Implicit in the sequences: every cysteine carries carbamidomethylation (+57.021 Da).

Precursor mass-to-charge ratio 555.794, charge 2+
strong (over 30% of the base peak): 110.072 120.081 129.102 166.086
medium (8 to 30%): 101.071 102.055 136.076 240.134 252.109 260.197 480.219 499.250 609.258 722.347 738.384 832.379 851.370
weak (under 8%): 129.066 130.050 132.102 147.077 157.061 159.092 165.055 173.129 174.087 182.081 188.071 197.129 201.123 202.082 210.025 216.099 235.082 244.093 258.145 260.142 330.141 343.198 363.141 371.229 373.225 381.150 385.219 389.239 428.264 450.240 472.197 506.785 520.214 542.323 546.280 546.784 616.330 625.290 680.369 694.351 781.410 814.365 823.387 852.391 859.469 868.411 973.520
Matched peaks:
132.102,y1
260.197,y2
389.239,y3
859.469,y7
973.520,y8
252.109,b2
381.150,b3
480.219,b4
609.258,b5
722.347,b6
371.229,y3-H2O
235.082,b2-NH3
363.141,b3-H2O
694.351,a6
546.784,prec-H2O 2+
102.055,imm(E)
110.072,imm(H)
ID: HNEVEIEKL (0.99)
Molecular formula: C48H79N13O17
Calculated mass: 1109.5717 Da
Neutral mass: 1109.573 Da
Order not shown by the fragments: none

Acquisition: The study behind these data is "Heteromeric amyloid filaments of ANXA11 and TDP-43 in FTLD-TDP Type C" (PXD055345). Derived from Homo sapiens. Sample conditions: material: prefrontal cortex, sarkosyl-insoluble filament extract; clinical group: FTLD-TDP type C; extract: sarkosyl-insoluble, chymotrypsin digest; fraction: 1. enzyme=chymotrypsin. The spectra come from Q Exactive Plus, and fragmentation was by HCD.